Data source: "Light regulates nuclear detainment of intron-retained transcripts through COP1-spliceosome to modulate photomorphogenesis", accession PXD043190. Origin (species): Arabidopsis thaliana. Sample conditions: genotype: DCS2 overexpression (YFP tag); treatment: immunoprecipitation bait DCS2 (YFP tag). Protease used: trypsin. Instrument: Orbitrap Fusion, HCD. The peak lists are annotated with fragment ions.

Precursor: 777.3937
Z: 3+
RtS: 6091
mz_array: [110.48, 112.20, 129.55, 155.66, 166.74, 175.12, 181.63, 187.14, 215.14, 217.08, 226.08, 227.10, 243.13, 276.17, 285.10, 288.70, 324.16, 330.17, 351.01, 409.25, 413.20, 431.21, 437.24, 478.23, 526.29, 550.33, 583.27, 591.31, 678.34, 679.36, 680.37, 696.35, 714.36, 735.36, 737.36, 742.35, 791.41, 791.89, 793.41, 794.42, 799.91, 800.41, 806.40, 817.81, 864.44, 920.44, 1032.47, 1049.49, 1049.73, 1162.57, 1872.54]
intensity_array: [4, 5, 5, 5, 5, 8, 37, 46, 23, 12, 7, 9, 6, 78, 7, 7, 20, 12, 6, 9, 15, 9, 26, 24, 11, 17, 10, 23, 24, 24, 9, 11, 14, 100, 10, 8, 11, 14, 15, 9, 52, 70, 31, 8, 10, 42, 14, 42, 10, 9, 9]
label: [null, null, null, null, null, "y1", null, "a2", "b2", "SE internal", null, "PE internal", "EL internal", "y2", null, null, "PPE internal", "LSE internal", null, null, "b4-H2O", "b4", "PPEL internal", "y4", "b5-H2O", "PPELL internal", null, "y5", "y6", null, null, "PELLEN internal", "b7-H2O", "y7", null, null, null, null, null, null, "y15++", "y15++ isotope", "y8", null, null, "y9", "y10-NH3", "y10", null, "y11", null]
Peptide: TLSELSTPPELLENAGSLSDTR, 50%; alternatively TISELSTPPELLENAGSLSDTR, 50%